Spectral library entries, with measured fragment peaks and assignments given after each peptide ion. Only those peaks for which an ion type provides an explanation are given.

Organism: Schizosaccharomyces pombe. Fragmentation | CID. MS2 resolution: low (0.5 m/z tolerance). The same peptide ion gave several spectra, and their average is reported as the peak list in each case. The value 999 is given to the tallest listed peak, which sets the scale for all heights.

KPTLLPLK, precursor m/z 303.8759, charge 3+
179.20 | 283 = y3²⁺
235.70 | 35 = y4²⁺
268.10 | 33 = b5-H2O²⁺
277.20 | 754 = b5²⁺
342.80 | 103 = y6²⁺
357.20 | 999 = y3
358.20 | 28 = y3 M+1
391.30 | 68 = y7²⁺
440.20 | 414 = b4
470.40 | 37 = y4
553.30 | 157 = b5
Chance of being right: 0.99

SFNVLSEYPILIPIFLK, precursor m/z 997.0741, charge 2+
407.40 | 51 = y3
561.40 | 75 = b5
617.40 | 999 = y5
618.40 | 196 = y5 M+1
648.40 | 35 = b6
730.50 | 230 = y6
759.30 | 149 = b7-H2O
777.40 | 120 = b7
843.50 | 88 = y7
922.40 | 160 = b8-H2O
923.40 | 186 = b8-NH3
924.40 | 61 = b8-NH3 M+1
940.40 | 264 = b8
941.40 | 80 = b8 M+1
1053.60 | 938 = y9
1054.70 | 296 = y9 M+1
1133.50 | 37 = b10-NH3
1216.70 | 602 = y10
1217.70 | 186 = y10 M+1
1245.50 | 47 = b11-H2O
1246.60 | 60 = b11-NH3
1263.40 | 235 = b11
1264.60 | 109 = b11 M+1
1345.60 | 160 = y11
1358.60 | 216 = b12-H2O
1359.60 | 197 = b12-H2O M+1
1376.70 | 960 = b12
1377.70 | 320 = b12 M+1
1432.70 | 282 = y12
1433.80 | 125 = y12 M+1
1545.70 | 137 = y13
1546.80 | 83 = y13 M+1
1733.70 | 35 = b15
1846.80 | 39 = b16
1847.80 | 29 = b16 M+1
Chance of being right: 0.99